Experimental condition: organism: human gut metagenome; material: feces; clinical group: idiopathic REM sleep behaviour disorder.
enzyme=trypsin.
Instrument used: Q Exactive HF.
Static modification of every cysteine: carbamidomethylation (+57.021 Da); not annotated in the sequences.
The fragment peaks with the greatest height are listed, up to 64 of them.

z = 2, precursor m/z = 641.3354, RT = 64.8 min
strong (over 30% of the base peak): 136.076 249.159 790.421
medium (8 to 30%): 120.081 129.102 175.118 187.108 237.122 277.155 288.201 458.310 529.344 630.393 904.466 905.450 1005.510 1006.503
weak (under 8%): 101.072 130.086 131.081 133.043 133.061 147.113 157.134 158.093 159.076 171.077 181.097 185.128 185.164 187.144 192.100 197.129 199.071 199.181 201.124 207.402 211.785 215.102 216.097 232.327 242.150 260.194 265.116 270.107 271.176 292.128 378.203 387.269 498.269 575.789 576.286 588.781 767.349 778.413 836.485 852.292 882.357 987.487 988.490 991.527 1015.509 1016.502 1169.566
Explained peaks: y1 (175.12), y2 (288.20), y3 (387.27), y4 (458.31), y5 (529.34), y6 (630.39), y7 (790.42), y8 (904.47), y9 (1005.51), b2 (277.16), b3 (378.20), y1-NH3 (158.09), y2-NH3 (271.18), y9-H2O (987.49), y9-NH3 (988.49), y10-H2O++ (575.79), y10-NH3++ (576.29), a2 (249.16), int(TN) (216.10), int(YT-CO) (237.12), int(AAV) (242.15), int(YT) (265.12), Imm-C(cam) (133.04), Imm-Y (136.08)
Best candidate: LYTNCTAAVLR
Match probability: 0.99
PTMs: only the fixed ones
Calculated monoisotopic mass: 1280.6547 Da
Observed mass: 1280.656 Da
Order taken from the database: L1-Y2